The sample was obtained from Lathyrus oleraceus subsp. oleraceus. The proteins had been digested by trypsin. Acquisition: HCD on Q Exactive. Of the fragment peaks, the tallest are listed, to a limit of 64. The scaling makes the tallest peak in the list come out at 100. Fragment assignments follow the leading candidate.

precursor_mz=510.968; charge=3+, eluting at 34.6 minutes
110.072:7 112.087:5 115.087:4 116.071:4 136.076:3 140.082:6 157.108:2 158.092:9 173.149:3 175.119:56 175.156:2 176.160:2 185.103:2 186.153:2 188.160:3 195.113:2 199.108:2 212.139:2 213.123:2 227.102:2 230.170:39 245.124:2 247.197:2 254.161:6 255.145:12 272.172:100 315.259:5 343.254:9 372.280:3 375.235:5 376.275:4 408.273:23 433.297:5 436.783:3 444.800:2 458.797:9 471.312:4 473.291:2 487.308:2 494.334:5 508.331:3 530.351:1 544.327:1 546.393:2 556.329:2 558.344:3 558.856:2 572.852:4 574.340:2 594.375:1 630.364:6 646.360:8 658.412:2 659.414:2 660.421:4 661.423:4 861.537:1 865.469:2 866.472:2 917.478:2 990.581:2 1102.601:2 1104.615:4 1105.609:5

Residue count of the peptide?
A total of 9 residues.

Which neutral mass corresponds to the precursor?
Subtract 1.00728 from the m/z and multiply the result by 3: 1529.882 Da.

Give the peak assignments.
- y1+ +R, 175.12
- y2+ +P, 272.17
- b1+ +(tmt)-I, 343.25
- b3++ +K(tmt)D, 408.27
- b4++ +T, 458.80
- b5++ +V, 508.33
- b6++ +E, 572.85
- b7++ +D, 630.36
- y1-H2O+, 157.11
- y1-NH3+, 158.09
- y2-H2O+, 254.16
- y2-NH3+, 255.15
- a1+, 315.26
- internal K(tmt)D, 473.29
- internal K(tmt)DT-H2O, 556.33
- internal K(tmt)DT, 574.34
- immonium R-NH3, 112.09
- intact tag, 230.17

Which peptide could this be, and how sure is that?
1. (tmt)-IK(tmt)DTVEDPR [high]